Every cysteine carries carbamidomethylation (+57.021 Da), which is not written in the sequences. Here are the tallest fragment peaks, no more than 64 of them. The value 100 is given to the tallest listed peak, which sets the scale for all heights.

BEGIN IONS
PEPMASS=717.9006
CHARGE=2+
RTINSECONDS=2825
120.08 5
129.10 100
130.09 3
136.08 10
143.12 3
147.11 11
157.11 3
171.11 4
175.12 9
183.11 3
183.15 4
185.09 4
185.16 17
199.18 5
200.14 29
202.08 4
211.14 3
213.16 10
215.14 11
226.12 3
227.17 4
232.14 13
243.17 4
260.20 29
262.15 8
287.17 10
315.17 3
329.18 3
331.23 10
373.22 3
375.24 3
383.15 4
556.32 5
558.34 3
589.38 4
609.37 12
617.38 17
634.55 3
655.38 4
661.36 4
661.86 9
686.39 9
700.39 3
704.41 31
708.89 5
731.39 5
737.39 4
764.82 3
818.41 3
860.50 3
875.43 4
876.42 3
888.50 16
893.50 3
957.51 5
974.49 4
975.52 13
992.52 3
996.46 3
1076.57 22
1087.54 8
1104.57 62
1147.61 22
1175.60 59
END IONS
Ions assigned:
120.08 → immonium F
185.09 → internal-SP
200.14 → internal-AK
215.14 → internal-LT
243.17 → y2-NH3
260.20 → y2
329.18 → internal-EAK
331.23 → y3
589.38 → a5
617.38 → b5
686.39 → b6-H2O
704.41 → b6
708.89 → precursor-H2O++
731.39 → y7
818.41 → y8
860.50 → a8
888.50 → b8
957.51 → b9-H2O
975.52 → b9
1076.57 → a10
1087.54 → b10-NH3
1104.57 → b10
1147.61 → a11
1175.60 → b11
Putative IDs:
* RFLTVSPSSEAKL | near certain, 99%
Modifications: none; Chemical formula: C64H107N17O20; Theoretical neutral mass: 1433.7878 Da; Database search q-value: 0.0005; From protein: Probable acyl-CoA dehydrogenase FadE10 (fadE10, P9WQF7); Residues: 638-650; Neutral mass: 1433.787 Da

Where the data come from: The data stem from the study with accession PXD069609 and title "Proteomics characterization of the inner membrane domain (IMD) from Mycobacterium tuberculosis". The sample was prepared from Mycobacterium tuberculosis TBR27. Sample conditions: material: inner membrane domain fraction; medium: Middlebrook 7H9 with OADC. Enzyme: trypsin. Which instrument? Q Exactive.